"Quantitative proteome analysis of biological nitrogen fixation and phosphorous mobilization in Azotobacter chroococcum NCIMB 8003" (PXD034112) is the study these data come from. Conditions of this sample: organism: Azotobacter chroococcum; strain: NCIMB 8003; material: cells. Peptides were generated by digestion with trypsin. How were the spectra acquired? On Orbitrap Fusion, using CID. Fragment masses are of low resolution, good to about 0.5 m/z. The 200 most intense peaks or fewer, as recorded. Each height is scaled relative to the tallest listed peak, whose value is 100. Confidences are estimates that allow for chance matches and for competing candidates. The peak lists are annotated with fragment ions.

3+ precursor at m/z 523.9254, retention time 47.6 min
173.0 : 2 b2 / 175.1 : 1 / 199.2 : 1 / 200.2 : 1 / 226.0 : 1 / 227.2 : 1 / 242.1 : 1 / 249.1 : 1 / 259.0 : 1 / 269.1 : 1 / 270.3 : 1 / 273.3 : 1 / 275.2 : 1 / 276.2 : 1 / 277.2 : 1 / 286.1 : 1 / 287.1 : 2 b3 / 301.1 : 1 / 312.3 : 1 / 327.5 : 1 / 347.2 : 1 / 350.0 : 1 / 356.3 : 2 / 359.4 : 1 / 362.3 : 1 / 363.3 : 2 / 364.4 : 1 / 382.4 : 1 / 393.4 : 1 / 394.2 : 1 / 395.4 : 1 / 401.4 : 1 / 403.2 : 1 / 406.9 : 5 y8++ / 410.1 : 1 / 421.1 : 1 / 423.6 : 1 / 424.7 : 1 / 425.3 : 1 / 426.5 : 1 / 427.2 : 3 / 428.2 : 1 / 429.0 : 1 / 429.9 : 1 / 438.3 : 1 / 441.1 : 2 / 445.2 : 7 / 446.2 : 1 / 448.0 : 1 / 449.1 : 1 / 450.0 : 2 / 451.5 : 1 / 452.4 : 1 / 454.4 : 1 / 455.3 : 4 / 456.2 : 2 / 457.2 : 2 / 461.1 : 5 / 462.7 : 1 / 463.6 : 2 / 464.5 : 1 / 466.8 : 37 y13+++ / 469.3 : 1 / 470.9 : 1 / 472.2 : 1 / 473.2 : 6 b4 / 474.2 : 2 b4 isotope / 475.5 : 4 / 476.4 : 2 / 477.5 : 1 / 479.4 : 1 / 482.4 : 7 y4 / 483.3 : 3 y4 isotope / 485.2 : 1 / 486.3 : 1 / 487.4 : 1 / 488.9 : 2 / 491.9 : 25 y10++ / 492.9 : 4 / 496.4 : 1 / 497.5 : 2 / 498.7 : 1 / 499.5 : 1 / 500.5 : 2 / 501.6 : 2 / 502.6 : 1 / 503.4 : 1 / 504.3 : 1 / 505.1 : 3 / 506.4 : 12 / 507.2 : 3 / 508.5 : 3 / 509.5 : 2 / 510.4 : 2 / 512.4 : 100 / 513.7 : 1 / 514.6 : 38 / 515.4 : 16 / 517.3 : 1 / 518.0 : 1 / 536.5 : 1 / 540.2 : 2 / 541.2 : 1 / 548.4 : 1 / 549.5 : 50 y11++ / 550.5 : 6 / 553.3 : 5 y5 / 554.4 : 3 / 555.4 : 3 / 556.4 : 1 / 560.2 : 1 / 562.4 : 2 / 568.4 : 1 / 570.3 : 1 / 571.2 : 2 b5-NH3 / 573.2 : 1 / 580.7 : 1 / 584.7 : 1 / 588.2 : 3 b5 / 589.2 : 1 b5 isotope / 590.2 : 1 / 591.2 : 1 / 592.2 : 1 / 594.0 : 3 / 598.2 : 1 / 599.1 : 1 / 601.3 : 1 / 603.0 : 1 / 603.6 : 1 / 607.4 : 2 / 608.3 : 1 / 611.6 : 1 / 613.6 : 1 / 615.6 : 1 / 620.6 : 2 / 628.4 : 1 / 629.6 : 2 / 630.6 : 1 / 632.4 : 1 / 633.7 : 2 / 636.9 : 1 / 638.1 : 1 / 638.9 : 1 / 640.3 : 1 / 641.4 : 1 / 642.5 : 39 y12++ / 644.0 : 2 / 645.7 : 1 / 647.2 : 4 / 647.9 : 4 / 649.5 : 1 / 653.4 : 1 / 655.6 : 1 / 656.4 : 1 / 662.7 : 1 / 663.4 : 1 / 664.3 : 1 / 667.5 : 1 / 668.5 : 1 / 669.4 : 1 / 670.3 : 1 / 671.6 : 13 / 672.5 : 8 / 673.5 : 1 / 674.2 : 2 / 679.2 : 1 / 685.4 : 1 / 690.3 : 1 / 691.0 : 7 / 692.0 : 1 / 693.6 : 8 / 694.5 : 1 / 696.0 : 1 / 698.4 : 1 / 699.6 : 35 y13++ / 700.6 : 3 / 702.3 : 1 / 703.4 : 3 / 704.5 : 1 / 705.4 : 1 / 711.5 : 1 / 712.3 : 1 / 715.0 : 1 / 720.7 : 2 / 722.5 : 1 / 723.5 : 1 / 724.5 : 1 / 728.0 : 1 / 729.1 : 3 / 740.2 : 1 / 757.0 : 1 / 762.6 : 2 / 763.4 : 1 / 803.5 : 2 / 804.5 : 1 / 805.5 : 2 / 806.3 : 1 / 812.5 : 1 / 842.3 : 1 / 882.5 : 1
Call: GDNWDGLTGTAGIHR - firm, 99%
Calculated mass: 1568.7332 Da; Mass error: +13.5 ppm; Share of listed intensity explained: 34%; Bonds covered: 7 of 14; Precursor neutral mass: 1568.754 Da